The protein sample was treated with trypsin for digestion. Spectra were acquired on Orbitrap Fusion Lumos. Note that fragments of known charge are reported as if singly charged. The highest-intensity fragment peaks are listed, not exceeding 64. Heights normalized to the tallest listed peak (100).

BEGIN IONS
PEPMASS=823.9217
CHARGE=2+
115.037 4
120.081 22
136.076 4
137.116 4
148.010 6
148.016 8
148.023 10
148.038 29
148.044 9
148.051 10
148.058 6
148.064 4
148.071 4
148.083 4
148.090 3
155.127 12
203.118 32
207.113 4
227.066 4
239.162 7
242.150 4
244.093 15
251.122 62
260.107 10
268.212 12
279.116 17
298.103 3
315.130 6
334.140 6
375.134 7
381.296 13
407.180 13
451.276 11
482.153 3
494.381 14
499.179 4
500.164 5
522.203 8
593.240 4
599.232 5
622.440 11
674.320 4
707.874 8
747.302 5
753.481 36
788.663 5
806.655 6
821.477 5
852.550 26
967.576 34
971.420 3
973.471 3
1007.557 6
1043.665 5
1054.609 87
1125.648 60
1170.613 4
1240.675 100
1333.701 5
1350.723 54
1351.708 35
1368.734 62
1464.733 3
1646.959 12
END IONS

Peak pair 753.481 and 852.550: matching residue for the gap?
The match is valine (V): gap 99.069, residue mass 99.068.

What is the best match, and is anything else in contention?
FMQDASDVMQLLLK[Label:13C(6)15N(2)], 99%

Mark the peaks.
m/z 120.081: Imm-F
m/z 137.116: y1-H2O
m/z 155.127: y1
m/z 242.150: internal QL
m/z 244.093: internal QD
m/z 251.122: a2
m/z 260.107: internal MQ
m/z 268.212: y2
m/z 279.116: b2
m/z 315.130: internal QDA
m/z 375.134: internal MQD
m/z 381.296: y3
m/z 407.180: b3
m/z 494.381: y4
m/z 522.203: b4
m/z 593.240: b5
m/z 622.440: y5
m/z 753.481: y6
m/z 852.550: y7
m/z 967.576: y8
m/z 1054.609: y9
m/z 1125.648: y10
m/z 1240.675: y11
m/z 1350.723: y12-H2O
m/z 1351.708: y12-NH3
m/z 1368.734: y12

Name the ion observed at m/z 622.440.
m/z 622.440 is due to y5, that is, the last 5 residues (QLLLK), charge 1+.